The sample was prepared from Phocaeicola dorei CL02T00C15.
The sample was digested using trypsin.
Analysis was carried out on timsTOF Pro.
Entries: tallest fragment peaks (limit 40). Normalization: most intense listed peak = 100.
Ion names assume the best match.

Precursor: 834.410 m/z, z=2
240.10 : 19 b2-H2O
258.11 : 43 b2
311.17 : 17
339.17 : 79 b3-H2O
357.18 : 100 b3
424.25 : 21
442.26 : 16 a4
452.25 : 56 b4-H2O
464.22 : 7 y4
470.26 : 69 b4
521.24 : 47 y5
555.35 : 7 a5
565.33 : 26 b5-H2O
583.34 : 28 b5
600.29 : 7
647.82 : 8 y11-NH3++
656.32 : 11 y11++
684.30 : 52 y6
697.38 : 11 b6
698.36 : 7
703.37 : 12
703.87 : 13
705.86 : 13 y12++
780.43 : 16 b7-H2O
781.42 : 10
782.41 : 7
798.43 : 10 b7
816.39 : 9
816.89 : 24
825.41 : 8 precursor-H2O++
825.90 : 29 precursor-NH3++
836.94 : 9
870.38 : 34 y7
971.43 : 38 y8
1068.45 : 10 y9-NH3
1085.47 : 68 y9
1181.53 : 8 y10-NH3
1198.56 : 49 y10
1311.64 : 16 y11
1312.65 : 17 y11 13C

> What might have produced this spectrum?
EQVILNTWYGGEMK - high, 99%